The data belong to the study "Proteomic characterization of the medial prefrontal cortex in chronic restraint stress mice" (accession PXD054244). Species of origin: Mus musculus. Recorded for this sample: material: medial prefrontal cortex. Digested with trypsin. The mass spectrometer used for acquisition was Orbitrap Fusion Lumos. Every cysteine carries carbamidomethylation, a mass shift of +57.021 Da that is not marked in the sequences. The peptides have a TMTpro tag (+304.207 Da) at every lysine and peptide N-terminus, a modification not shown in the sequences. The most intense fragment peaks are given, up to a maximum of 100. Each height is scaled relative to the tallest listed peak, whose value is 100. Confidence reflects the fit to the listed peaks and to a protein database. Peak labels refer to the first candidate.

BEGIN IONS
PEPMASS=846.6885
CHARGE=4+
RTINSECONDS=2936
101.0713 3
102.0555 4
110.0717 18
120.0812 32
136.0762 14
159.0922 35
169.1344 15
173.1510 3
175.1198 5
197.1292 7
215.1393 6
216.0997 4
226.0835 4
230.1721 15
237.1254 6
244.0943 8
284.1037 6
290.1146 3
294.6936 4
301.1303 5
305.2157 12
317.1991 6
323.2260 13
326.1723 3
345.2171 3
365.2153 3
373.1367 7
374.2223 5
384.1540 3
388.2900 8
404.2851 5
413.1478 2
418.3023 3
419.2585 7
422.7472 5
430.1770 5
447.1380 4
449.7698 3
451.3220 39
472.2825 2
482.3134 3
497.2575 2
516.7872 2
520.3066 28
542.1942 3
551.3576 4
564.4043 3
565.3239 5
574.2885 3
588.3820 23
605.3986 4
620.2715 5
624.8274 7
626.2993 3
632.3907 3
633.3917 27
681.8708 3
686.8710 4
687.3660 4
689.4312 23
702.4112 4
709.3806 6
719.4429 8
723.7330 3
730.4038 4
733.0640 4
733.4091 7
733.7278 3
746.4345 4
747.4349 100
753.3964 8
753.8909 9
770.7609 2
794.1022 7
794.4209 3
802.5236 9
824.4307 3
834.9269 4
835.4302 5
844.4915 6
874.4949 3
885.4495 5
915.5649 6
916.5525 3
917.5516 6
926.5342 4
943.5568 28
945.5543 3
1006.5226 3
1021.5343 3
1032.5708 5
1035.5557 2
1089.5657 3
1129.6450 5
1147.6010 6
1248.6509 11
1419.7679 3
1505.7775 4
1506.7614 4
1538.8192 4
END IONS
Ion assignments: y1 = 451.3220 | y2 = 588.3820 | y2++ = 294.6936 | y3 = 689.4312 | y3++ = 345.2171 | y4 = 802.5236 | y5 = 917.5516 | y6 = 1032.5708 | y6++ = 516.7872 | y7 = 1147.6010 | y8 = 1248.6509 | y8++ = 624.8274 | y11 = 1505.7775 | y11++ = 753.3964 | y12++ = 834.9269 | y13++ = 885.4495 | y15++ = 1006.5226 | b1 = 419.2585 | b2 = 520.3066 | b3 = 633.3917 | b4 = 747.4349 | b5 = 844.4915 | b6 = 943.5568 | b7 = 1129.6450 | b4-NH3 = 730.4038 | b6-NH3 = 926.5342 | a3 = 605.3986 | a4 = 719.4429 | a6 = 915.5649 | internal PV-CO = 169.1344 | internal PV = 197.1292 | internal TL = 215.1393 | internal NE-CO = 216.0997 | internal NE-H2O = 226.0835 | internal NE = 244.0943 | internal WN = 301.1303 | internal NEE = 373.1367 | internal WNE = 430.1770 | internal TDDD = 447.1380 | internal PVWNE = 626.2993 | immonium E = 102.0555 | immonium H = 110.0717 | immonium Y = 136.0762 | immonium W = 159.0922 | whole tag = 305.2157 | y12++ iso1 = 835.4302
Shortlist: {"NTLNPVWNEELTYSGITDDDITHK": "99%"}
Chemical formula: C137[13C]14H233N33[15N]4O50; Calculated monoisotopic mass: 3382.7178 Da; Explained intensity: 68%; Source protein: Double C2-like domain-containing protein alpha (Doc2a, Q7TNF0); Residues: 155-178; Protein's organism: Mus musculus